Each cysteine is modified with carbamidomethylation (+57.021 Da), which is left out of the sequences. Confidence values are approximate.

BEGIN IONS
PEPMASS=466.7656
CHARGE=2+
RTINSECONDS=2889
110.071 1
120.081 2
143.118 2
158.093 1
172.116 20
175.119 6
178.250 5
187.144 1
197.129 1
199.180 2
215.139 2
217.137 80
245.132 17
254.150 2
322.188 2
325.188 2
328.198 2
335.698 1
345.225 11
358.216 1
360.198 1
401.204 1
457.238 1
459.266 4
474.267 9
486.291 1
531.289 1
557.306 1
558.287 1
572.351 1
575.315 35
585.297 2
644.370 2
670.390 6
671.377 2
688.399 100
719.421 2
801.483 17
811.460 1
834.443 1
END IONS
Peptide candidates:
#1 MILTEGIR: confident, 99%
PTMs: none; Molecular formula: C40H73N11O12S; Monoisotopic mass: 931.5161 Da; Error: +0.6 ppm; Bond coverage: 6 of 7; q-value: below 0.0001
Matched peaks:
| m/z | ion |
|---|---|
| 158.093 | y1-NH3 |
| 175.119 | y1 |
| 187.144 | internal LT-CO |
| 197.129 | internal LT-H2O |
| 215.139 | internal LT |
| 217.137 | a2 |
| 245.132 | b2 |
| 328.198 | y3-NH3 |
| 335.698 | y6-H2O++ |
| 345.225 | y3 |
| 358.216 | b3 |
| 401.204 | internal LTEG |
| 457.238 | y4-NH3 |
| 459.266 | b4 |
| 474.267 | y4 |
| 557.306 | y5-H2O |
| 558.287 | y5-NH3 |
| 575.315 | y5 |
| 670.390 | y6-H2O |
| 671.377 | y6-NH3 |
| 688.399 | y6 |
| 801.483 | y7 |
Probable second peptide in the scan: VDFIVAGGR, 2+, precursor 467.26. Ions: y4 360.198, y6 572.351, y7 719.421, y8 834.443

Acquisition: The sample was taken from Moorella thermoacetica ATCC 39073. The sample: strain: ATCC 39073. The proteins had been digested by trypsin. Mass spectrometer Orbitrap Fusion Lumos, fragmentation HCD.